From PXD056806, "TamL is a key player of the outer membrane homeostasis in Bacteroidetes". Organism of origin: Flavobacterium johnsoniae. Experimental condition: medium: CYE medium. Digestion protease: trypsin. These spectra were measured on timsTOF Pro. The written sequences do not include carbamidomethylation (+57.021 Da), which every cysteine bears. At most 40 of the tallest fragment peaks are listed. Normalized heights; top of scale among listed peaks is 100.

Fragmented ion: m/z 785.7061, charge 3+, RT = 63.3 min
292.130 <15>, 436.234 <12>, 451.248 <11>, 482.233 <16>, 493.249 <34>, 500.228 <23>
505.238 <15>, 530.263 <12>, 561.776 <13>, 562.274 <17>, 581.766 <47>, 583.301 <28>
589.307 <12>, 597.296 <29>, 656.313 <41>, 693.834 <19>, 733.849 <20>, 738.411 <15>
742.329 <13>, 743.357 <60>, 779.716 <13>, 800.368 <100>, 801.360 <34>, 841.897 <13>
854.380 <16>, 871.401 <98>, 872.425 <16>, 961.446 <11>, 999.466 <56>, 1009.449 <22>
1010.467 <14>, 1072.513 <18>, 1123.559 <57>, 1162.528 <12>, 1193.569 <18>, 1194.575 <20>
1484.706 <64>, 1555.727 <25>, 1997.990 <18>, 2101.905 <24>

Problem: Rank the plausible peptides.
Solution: KPYETFGGEIAYQAGSYGFNR
Assignment confidence: high
Other contenders: none

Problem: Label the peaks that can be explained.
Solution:
292.130	YQ internal
436.234	y3
493.249	y4
500.228	y9++
505.238	b9++
561.776	b10++
562.274	b10++ M+1
581.766	y10++
597.296	b11++
656.313	y5
733.849	b13-H2O++
743.357	y6
779.716	parent-H2O+++
800.368	y7
841.897	b16-NH3++
854.380	y8-NH3
871.401	y8
999.466	y9
1009.449	b9
1162.528	y10
1193.569	b11
1194.575	b11 M+1
1484.706	b13
1555.727	b14

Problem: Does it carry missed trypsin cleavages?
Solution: None.